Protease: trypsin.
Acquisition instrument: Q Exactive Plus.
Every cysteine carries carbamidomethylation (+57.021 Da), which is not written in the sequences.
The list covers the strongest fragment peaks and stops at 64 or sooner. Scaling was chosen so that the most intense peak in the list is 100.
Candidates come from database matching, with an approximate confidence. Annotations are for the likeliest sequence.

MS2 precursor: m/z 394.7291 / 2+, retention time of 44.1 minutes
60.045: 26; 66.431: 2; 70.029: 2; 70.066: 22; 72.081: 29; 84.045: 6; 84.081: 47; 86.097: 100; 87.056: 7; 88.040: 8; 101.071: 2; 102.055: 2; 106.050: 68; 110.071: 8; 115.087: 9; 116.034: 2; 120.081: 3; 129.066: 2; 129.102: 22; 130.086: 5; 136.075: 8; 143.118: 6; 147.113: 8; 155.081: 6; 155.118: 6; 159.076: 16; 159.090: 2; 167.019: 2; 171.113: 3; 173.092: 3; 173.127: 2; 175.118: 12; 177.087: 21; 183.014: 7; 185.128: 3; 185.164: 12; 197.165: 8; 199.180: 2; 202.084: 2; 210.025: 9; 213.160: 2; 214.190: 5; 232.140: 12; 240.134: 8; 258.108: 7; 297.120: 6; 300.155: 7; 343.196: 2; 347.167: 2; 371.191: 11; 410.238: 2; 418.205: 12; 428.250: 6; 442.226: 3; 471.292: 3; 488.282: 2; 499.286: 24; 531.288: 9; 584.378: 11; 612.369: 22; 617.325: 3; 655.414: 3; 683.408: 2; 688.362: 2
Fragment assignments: 106.050 = y1 +S; 177.087 = y2 +A; 428.250 = b4; 499.286 = b5 +A; 612.369 = b6 +L; 683.408 = b7 +A; 88.040 = y1-H2O; 159.076 = y2-H2O; 343.196 = y4-H2O; 410.238 = b4-H2O; 214.190 = a2; 471.292 = a5; 584.378 = a6; 655.414 = a7; 185.128 = int. IA; 258.108 = int. ADA; 300.155 = int. IAD; 371.191 = int. IADA; 60.045 = imm. S; 84.081 = imm. K-NH3; 86.097 = imm. L/I
Plausible peptides: {"KIADALAS": "95%"}
Chemical formula: C34H61N9O12
Theoretical neutral mass: 787.4440 Da
Precursor mass error: -0.4 ppm
Backbone bonds with an ion: 4 of 7
Cleavage: one end was not made by the enzyme